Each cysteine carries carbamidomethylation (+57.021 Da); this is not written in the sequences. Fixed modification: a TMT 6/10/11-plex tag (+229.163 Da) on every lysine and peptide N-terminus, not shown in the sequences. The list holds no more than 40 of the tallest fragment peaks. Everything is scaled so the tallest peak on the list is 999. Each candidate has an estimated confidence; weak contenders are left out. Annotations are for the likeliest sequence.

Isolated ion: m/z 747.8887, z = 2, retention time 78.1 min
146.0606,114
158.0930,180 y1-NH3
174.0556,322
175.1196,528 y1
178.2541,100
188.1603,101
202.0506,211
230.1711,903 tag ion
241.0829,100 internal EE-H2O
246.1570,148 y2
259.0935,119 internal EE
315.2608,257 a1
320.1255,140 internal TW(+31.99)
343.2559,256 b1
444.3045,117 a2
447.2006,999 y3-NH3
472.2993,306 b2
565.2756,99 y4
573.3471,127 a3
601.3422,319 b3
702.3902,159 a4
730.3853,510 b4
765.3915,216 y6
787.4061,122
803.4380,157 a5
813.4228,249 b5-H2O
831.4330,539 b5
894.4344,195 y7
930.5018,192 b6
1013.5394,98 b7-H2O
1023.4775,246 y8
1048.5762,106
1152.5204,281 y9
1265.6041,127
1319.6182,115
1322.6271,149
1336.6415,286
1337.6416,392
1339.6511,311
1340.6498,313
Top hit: LEEETVTW(+31.99)AR 90%
Elemental formula: C62[13C]4H104N15[15N]O23; Mass error: +4.3 ppm; Matched intensity: 73%; Protein match: 1,4-dihydroxy-2-naphthoyl-CoA synthase (menB, B8FTZ0); Position in protein: 204-213; Species: Desulfitobacterium hafniense; Precursor neutral mass: 1493.763 Da; Residues whose order the peaks leave open: T7-W8

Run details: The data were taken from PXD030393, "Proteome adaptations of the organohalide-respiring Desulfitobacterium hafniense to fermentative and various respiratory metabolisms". Sampled organism(s): Desulfitobacterium hafniense DCB-2. Recorded for this sample: strain: DCB-2; material: cells; extract: OFF-Gel peptide fraction; fraction: 01. Enzyme: trypsin. These are HCD spectra acquired on Orbitrap Fusion Lumos.